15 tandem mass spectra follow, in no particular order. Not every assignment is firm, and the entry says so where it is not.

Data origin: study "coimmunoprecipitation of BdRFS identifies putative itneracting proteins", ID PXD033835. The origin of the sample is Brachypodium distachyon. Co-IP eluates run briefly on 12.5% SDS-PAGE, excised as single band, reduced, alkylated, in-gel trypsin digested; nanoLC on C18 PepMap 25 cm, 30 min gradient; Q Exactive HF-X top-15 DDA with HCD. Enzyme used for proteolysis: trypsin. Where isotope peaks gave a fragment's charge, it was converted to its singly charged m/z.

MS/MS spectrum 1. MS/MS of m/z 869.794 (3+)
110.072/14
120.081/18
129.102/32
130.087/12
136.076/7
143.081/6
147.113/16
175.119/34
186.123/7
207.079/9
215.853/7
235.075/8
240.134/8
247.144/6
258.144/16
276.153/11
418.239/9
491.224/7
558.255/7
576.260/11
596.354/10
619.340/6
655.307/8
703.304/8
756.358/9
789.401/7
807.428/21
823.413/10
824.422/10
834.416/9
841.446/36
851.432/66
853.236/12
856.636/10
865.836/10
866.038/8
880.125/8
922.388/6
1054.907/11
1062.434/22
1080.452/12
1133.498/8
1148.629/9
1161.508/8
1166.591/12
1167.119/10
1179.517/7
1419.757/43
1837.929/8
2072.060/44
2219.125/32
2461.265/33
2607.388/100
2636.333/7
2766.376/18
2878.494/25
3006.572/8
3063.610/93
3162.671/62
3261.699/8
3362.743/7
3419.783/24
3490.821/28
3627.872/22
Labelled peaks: 147.113: y1; 276.153: y2; 1148.629: y9; 2072.060: b18; 2219.125: b19; 2461.265: b21; 129.102: y1-H2O; 130.087: y1-NH3; 258.144: y2-H2O; 120.081: F immonium
Top candidate: LEGEREITLGFVDLLRDDFIEK, probability 0.60

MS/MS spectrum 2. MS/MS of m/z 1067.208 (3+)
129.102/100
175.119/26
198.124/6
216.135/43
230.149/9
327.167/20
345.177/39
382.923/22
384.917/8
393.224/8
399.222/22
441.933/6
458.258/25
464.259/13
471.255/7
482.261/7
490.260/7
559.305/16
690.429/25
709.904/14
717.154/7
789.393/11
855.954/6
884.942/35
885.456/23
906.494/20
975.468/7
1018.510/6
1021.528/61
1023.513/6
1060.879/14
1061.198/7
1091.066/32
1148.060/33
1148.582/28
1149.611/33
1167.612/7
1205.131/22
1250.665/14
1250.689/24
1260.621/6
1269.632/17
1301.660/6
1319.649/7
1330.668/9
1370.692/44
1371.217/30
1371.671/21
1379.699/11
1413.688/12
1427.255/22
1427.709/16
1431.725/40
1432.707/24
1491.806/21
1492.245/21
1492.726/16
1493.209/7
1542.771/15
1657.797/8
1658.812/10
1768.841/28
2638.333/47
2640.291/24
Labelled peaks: 175.119: y1; 393.224: y3; 464.259: y4; 690.429: y6; 906.494: y8; 1021.528: y9; 1149.611: y10; 1250.665: y11; 1379.699: y12; 1542.771: y13; 1768.841: y15; 884.942: y15²⁺; 471.255: b5; 1167.612: b10; 1330.668: b11; 1431.725: b12; 1657.797: b14; 975.468: b16²⁺; 1413.688: b12-H2O; 1061.198: p-H2O³⁺; 327.167: internal TKD-H2O; 345.177: internal TKD; 1658.812: b14+i
Top candidate: AGVKDYRLTYYTPEYETKDTDILAAFR, probability 0.90
PTMs: none; Molecular formula: C146H219N35O46

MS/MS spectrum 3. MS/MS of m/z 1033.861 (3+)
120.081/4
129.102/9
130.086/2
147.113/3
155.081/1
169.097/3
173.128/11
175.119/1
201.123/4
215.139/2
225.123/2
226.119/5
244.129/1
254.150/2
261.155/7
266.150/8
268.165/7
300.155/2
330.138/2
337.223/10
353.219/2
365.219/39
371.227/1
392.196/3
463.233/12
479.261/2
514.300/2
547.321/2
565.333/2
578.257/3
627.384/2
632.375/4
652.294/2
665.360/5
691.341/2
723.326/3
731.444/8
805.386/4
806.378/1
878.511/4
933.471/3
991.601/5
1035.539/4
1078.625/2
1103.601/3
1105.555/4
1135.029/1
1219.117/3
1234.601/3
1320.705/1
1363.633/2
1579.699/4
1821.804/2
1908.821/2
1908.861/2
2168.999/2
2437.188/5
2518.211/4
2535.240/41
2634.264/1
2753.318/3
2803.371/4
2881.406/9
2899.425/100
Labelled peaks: 147.113: y1; 261.155: y2; 392.196: y3; 463.233: y4; 578.257: y5; 691.341: y6; 805.386: y7; 933.471: y8; 1105.555: y10; 1234.601: y11; 1363.633: y12; 1579.699: y14; 1821.804: y17; 1908.861: y18; 2168.999: y20; 2535.240: y24; 2634.264: y25; 2899.425: y28; 201.123: b2; 565.333: b6; 1078.625: b11; 129.102: y1-H2O; 130.086: y1-NH3; 244.129: y2-NH3; 2518.211: y24-NH3; 2881.406: y28-H2O; 547.321: b6-H2O; 173.128: a2; 155.081: internal PG; 169.097: internal PA; 254.150: internal VPG; 266.150: internal PPA; 268.165: internal PAV; 300.155: internal LDA; 330.138: internal SGGQ; 365.219: internal VPPA; 514.300: internal PGIVF; 627.384: internal PGIVFL; 120.081: F immonium
Top candidate: TVPPAVPGIVFLSGGQSEEEATKNLDAMNK, probability 0.99
PTMs: none; Molecular formula: C135H219N35O46S; Species: Brachypodium distachyon

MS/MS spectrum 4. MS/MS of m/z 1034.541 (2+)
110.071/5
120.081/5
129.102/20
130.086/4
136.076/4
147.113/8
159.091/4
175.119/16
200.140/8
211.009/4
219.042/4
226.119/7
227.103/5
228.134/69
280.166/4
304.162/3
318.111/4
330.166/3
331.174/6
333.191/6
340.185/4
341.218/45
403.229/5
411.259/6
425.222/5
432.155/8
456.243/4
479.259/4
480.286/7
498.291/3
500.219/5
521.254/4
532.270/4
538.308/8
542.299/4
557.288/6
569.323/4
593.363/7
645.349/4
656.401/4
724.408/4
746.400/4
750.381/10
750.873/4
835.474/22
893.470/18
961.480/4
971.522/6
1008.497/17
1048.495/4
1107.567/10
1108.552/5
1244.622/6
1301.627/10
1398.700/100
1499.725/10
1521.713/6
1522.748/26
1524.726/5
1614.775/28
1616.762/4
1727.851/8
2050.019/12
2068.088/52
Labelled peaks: 175.119: y1; 304.162: y2; 403.229: y3; 532.270: y4; 645.349: y5; 746.400: y6; 893.470: y7; 1008.497: y8; 1107.567: y9; 1244.622: y10; 1301.627: y11; 1398.700: y12; 1499.725: y13; 750.381: y13²⁺; 1614.775: y14; 1727.851: y15; 228.134: b2; 341.218: b3; 569.323: b5; 200.140: a2; 330.166: internal IDT; 456.243: internal NIID; 110.071: H immonium; 120.081: F immonium
Top candidate: INIIDTPGHVDFTLEVER, probability 0.99
PTMs: none; Molecular formula: C92H146N24O30; Species: Brachypodium distachyon

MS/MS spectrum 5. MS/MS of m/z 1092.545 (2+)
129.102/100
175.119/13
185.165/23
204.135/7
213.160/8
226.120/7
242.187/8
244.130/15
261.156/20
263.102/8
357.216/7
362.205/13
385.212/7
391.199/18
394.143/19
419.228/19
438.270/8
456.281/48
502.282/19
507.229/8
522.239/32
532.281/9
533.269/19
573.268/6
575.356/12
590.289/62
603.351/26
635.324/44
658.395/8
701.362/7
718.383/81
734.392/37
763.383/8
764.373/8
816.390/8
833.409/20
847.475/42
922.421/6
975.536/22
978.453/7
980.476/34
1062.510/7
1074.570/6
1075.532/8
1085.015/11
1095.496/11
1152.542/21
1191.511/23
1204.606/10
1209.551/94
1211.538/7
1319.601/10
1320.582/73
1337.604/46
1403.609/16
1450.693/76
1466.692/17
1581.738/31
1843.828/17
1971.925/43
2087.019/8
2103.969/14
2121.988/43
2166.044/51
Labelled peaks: 204.135: y2; 261.156: y3; 362.205: y4; 419.228: y5; 533.269: y6; 590.289: y7; 718.383: y8; 833.409: y9; 980.476: y10; 1095.496: y11; 1152.542: y12; 1209.551: y13; 1337.604: y14; 1450.693: y15; 1581.738: y16; 1843.828: y18; 922.421: y18²⁺; 1971.925: y19; 213.160: b2; 456.281: b4; 603.351: b5; 734.392: b6; 847.475: b7; 975.536: b8; 1204.606: b11; 1466.692: b13; 129.102: y1-H2O; 244.130: y3-NH3; 573.268: y7-NH3; 701.362: y8-NH3; 816.390: y9-NH3; 1319.601: y14-H2O; 1320.582: y14-NH3; 438.270: b4-H2O; 185.165: a2; 575.356: a5; 242.187: internal IK; 263.102: internal DF; 357.216: internal IKD; 391.199: internal KDF; 394.143: internal DFM; 507.229: internal DFMI; 522.239: internal KDFM
Top candidate: VIKDFMIQGGDFDKGNGTGGK, probability 0.99
PTMs: none; Molecular formula: C95H150N26O31S; Species: Brachypodium distachyon

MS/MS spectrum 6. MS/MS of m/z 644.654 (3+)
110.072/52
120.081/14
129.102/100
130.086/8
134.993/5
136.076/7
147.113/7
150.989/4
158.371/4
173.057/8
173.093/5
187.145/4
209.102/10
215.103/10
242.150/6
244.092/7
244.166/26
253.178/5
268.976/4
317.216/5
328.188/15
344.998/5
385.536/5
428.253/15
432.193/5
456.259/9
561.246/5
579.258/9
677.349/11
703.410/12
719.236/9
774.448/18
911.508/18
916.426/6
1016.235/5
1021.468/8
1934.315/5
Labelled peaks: 147.113: y1; 244.166: y2; 428.253: y4; 703.410: y6; 774.448: y7; 911.508: y8; 456.259: y8²⁺; 677.349: y12²⁺; 173.057: b2; 432.193: b4; 579.258: b5; 1021.468: b9; 129.102: y1-H2O; 130.086: y1-NH3; 561.246: b5-H2O; 209.102: internal HA; 110.072: H immonium; 120.081: F immonium
Top candidate: DGMKFPDMVHAFKPSPK, probability 0.99
PTMs: none; Molecular formula: C88H134N22O23S2; Species: Brachypodium distachyon

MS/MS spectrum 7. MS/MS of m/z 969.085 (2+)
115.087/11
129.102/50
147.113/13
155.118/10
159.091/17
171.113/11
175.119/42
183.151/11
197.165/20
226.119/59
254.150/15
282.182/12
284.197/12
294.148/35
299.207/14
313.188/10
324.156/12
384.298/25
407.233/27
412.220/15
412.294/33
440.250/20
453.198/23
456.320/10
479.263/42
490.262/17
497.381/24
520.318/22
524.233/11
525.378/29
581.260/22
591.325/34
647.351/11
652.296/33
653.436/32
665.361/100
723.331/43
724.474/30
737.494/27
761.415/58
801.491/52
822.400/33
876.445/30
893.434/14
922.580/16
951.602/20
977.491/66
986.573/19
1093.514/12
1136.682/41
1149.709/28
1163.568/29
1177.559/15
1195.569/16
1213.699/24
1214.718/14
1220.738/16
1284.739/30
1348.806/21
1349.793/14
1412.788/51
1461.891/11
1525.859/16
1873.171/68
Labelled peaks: 147.113: y1; 294.148: y2; 407.233: y3; 520.318: y4; 801.491: y7; 986.573: y9; 1213.699: y12; 1284.739: y13; 1412.788: y15; 299.207: b3; 412.294: b4; 525.378: b5; 653.436: b7; 724.474: b8; 951.602: b11; 1136.682: b13; 129.102: y1-H2O; 456.320: y4-CH4SO; 737.494: y7-CH4SO; 922.580: y9-CH4SO; 1149.709: y12-CH4SO; 1220.738: y13-CH4SO; 1348.806: y15-CH4SO; 1461.891: y16-CH4SO; 282.182: b3-NH3; 384.298: a4; 497.381: a5; 284.197: internal VAI; 313.188: internal LGAA
Top candidate: KVAILGAAGGIGQPLALLM(ox)K, probability 0.99
PTMs: oxidation on M19; Molecular formula: C88H157N23O23S

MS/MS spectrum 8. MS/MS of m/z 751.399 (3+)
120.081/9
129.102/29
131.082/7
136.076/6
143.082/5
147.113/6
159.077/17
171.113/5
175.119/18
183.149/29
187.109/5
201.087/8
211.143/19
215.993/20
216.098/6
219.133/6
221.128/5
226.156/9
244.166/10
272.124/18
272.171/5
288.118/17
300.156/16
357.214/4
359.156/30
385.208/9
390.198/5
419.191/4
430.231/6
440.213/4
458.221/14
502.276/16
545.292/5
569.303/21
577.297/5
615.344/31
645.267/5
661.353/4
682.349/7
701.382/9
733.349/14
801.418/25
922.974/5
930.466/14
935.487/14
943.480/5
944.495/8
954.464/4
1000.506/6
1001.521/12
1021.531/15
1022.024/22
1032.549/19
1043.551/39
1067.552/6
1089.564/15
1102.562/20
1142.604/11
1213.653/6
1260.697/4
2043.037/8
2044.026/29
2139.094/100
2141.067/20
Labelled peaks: 175.119: y1; 701.382: y6; 935.487: y8; 1032.549: y9; 1089.564: y10; 545.292: y10²⁺; 1021.531: y18²⁺; 2139.094: y19; 211.143: b2; 385.208: b7-H2O²⁺; 183.149: a2; 502.276: internal PPHGI; 577.297: internal PTYSK; 120.081: F immonium; 136.076: Y immonium; 1022.024: y18²⁺+i
Top candidate: IPPTYSKTFQGPPHGIQVER, probability 0.90
PTMs: none; Molecular formula: C103H158N28O29

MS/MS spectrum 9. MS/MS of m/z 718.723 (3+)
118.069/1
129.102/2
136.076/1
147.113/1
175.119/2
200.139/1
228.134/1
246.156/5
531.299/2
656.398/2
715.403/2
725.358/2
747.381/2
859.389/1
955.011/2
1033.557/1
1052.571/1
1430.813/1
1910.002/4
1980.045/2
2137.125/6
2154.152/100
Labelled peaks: 175.119: y1; 246.156: y2; 531.299: y4; 747.381: y6; 715.403: y12²⁺; 725.358: b7; 1052.571: b10; 955.011: b17²⁺; 1980.045: b18; 859.389: y7-NH3; 2154.152: p
Top candidate: GPIREGDILTLLESEREAR, probability 0.90
PTMs: none; Molecular formula: C91H156N28O32; Species: Brachypodium distachyon

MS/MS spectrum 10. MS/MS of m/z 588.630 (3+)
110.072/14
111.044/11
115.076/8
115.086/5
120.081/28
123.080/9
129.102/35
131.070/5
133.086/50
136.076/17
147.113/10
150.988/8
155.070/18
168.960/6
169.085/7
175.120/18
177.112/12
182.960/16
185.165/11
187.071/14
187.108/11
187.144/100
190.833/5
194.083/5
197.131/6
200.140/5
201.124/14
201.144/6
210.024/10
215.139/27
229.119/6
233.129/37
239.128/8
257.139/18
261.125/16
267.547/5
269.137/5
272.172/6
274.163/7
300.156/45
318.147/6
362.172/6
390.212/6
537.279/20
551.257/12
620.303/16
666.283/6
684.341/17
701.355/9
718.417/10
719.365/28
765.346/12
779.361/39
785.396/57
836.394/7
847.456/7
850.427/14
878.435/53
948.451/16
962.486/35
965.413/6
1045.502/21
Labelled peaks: 175.120: y1; 390.212: y3; 537.279: y4; 684.341: y5; 785.396: y6; 948.451: y7; 1045.502: y8; 620.303: b6; 719.365: b7; 701.355: b7-H2O; 318.147: internal YPG; 362.172: internal PYT; 120.081: F immonium; 136.076: Y immonium
Top candidate: SSKYPGVPYTFFSQR, probability 0.99
PTMs: none; Molecular formula: C83H118N20O23; Species: Brachypodium distachyon

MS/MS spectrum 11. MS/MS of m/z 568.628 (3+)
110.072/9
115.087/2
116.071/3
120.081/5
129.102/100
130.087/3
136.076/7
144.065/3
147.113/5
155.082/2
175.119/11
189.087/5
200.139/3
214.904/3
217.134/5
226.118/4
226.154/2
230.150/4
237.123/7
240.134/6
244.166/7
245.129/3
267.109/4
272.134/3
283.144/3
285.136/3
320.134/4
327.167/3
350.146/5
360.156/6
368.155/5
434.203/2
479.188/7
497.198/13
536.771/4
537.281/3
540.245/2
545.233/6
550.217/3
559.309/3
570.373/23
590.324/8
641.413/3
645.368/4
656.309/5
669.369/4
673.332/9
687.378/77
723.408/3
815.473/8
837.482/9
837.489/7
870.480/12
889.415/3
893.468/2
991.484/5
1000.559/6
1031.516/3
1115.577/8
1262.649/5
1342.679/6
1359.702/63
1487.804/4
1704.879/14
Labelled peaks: 175.119: y1; 590.324: y6; 687.378: y7; 815.473: y8; 1000.559: y10; 1115.577: y11; 1262.649: y12; 1359.702: y13; 1487.804: y14; 889.415: b8; 669.369: y7-H2O; 1342.679: y13-NH3; 327.167: b3-H2O; 189.087: a2; 360.156: internal PFD; 545.233: internal PFDGQ; 673.332: internal PFDGQK; 120.081: F immonium
Top candidate: DTKPFDGQKPGTSGLR, probability 0.99
PTMs: none; Molecular formula: C73H118N22O25; Species: Brachypodium distachyon

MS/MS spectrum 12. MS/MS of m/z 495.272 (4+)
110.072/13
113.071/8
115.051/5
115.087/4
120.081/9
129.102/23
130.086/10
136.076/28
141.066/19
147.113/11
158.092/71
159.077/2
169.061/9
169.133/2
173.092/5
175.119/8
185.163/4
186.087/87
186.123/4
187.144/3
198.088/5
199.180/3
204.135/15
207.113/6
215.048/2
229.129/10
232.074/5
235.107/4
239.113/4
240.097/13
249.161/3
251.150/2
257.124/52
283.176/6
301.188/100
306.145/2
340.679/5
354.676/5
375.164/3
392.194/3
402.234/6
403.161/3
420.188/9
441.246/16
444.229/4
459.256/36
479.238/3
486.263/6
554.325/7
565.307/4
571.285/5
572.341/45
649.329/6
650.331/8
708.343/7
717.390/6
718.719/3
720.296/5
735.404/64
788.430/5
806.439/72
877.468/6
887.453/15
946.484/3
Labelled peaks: 147.113: y1; 571.285: b5; 708.343: b6; 354.676: b6²⁺; 129.102: y1-H2O; 130.086: y1-NH3; 110.072: H immonium
Top candidate: IREGDHVIIGQC(cam)RPLSK, probability 0.60

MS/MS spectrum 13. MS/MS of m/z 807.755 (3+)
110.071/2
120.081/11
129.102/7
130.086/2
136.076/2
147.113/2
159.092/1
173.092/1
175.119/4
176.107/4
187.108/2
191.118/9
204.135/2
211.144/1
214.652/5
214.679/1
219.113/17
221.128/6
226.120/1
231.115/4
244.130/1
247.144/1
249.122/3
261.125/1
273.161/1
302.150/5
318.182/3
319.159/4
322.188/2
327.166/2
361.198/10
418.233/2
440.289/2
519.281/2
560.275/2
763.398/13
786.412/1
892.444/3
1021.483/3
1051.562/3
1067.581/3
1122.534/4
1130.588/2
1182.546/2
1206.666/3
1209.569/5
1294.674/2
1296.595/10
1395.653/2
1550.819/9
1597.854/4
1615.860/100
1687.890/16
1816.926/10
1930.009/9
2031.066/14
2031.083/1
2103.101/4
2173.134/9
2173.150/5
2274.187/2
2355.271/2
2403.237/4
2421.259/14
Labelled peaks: 175.119: y1; 361.198: y2; 1206.666: y10; 1550.819: y13; 1687.890: y14; 1816.926: y15; 1930.009: y16; 2031.066: y17; 1051.562: y18²⁺; 2173.134: y19; 2274.187: y20; 249.122: b2; 231.115: b2-H2O; 302.150: b3-H2O; 221.128: a2; 2421.259: p; 226.120: internal TAA-H2O; 244.130: internal TAA; 110.071: H immonium; 120.081: F immonium; 159.092: W immonium
Top candidate: FTAATLEHGMRPPISPKPEWR, probability 0.99
PTMs: none; Molecular formula: C110H169N31O29S; Species: Brachypodium distachyon

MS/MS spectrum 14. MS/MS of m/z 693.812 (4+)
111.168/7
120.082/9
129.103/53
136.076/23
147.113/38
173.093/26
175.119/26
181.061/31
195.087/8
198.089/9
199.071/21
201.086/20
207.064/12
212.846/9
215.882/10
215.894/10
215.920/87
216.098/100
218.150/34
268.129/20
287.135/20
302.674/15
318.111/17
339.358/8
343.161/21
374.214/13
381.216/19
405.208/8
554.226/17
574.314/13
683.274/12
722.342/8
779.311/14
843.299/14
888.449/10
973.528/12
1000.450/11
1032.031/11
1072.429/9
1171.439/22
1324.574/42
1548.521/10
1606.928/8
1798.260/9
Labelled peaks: 147.113: y1; 554.226: y4; 683.274: y5; 843.299: y6; 216.098: b2; 287.135: b3; 129.103: y1-H2O; 779.311: y6-CH4SO; 198.089: b2-H2O; 199.071: b2-NH3; 136.076: Y immonium
Top candidate: SQAETGEIKGHYLNATAGTC(cam)EEMM(ox)K, probability 0.50 or SQAETGEIKGHYLNATAGTC(cam)EEM(ox)MK, probability 0.40

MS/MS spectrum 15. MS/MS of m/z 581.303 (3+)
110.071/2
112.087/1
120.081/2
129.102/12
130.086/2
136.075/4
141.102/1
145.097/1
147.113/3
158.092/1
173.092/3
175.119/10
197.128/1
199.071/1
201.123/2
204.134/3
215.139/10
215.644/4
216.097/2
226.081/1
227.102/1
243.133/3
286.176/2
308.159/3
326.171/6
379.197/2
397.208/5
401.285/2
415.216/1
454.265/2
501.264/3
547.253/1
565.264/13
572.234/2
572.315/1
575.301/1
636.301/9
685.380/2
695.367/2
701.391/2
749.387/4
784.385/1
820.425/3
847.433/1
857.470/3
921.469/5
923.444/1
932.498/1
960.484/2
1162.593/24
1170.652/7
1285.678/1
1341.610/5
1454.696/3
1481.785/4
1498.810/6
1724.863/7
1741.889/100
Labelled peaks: 175.119: y1; 401.285: y3; 701.391: y6; 1170.652: y10; 1285.678: y11; 1498.810: y13; 572.234: b5; 1341.610: b12; 1454.696: b13; 784.385: b14²⁺; 158.092: y1-NH3; 1481.785: y13-NH3; 226.081: b2-H2O; 216.097: a2; 575.301: p-H2O³⁺; 1741.889: p; 112.087: R-NH3 immonium
Top candidate: NEGRDLAREGNEIIR, probability 0.99
PTMs: none; Molecular formula: C70H120N26O26